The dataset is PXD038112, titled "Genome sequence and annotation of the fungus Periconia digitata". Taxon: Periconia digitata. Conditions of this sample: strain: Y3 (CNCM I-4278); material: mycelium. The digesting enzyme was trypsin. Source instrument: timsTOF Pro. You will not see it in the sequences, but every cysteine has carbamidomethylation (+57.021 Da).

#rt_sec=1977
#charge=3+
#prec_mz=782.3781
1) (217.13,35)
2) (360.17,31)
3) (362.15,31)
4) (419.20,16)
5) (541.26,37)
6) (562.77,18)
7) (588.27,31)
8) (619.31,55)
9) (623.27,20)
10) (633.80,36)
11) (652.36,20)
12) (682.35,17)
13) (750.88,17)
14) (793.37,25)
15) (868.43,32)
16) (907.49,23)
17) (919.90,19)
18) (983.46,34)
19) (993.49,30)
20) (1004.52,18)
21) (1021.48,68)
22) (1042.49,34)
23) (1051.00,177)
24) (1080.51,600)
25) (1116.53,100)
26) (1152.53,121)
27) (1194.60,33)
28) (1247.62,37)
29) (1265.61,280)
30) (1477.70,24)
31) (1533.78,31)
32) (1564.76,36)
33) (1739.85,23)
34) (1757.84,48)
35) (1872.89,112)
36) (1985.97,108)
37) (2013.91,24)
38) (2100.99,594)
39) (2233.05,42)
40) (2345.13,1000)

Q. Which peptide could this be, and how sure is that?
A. LMDIDQEHLGIPDTDYAATVK (prob. 0.99)

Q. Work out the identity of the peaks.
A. y6 at 652.36 | y8 at 868.43 | y9 at 983.46 | y10 at 1080.51 | y13++ at 682.35 | y14++ at 750.88 | y16 at 1757.84 | y17 at 1872.89 | y18 at 1985.97 | y18++ at 993.49 | y19 at 2100.99 | y19++ at 1051.00 | y20++ at 1116.53 | b5 at 588.27 | b10 at 1152.53 | b11 at 1265.61 | b13 at 1477.70 | y16-H2O at 1739.85 | y19-NH3++ at 1042.49 | b16-H2O++ at 919.90 | precursor at 2345.13